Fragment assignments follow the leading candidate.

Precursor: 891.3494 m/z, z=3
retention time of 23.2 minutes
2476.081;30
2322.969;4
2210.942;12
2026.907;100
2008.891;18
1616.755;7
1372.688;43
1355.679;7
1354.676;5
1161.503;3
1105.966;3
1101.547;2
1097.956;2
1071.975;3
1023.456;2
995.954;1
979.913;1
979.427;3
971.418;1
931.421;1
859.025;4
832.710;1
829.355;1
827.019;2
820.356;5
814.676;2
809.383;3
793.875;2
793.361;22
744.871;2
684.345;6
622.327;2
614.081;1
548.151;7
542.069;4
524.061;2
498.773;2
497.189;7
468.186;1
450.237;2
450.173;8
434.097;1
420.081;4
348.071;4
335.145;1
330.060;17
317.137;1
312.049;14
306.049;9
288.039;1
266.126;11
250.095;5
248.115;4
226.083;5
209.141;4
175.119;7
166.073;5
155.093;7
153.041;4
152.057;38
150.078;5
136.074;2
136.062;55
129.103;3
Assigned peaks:
175.12 → y1
450.24 → y4
684.35 → y6
622.33 → y11²⁺
1372.69 → y12
1616.76 → y14
266.13 → b2
548.15 → b4
1354.68 → y12-H2O
1355.68 → y12-NH3
2026.91 → y18-H3PO4
248.12 → b2-H2O
335.15 → b3-H3PO4
450.17 → b4-H3PO4
Putative peptide: HQS(+79.97)DPS(+79.97)EDEDERSTSKPHSTSR (confidence 0.90)
Calculated monoisotopic mass: 2671.0185 Da | Bonds covered: 8 of 21 | Protein: Serine/threonine-protein kinase Sgk3 (Sgk3, Q9ERE3) | Residues: 124-145 | Order not shown by the fragments: H1-Q2, S3-D4, P5-D8, E9-D10, R12-K16, P17-H18, S19-S21

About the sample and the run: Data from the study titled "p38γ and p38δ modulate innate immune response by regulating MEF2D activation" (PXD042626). Sample from Mus musculus. Digestion was done with trypsin. Instrument = Q Exactive HF.